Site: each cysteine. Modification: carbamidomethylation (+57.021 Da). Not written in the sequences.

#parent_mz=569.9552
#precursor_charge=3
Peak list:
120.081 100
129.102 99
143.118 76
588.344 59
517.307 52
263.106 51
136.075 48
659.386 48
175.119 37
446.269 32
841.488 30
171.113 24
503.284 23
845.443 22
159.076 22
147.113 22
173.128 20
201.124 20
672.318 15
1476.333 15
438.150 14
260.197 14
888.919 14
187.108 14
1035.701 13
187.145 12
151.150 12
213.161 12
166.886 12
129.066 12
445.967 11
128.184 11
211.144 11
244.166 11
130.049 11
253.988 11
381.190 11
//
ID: VSSASASTATGEAAAAVTR
Estimated confidence: 90%
Theoretical neutral mass: 1706.8435 Da; Precursor error: +0.2 ppm; Matched intensity: 26%; Cleavages seen: 7 of 18; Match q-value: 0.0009; Observed mass: 1706.844 Da; Order not fixed by the main ion series: V1-S2, S3-T10, G11-E12, A16-T18
Explained peaks:
ion	m/z
y1	175.119
b2	187.108
y4	446.269
y5	517.307
y6	588.344
y7	659.386
y9	845.443

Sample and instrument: Material from Arabidopsis thaliana was analysed. Experimental condition: material: seedlings; time: 14 days; extract: anti-GFP co-immunoprecipitate. Protease for the digest: trypsin. Instrument for these spectra: Q Exactive. The peak lists were processed by MaxQuant, which moves fragments of known charge to their 1+ m/z.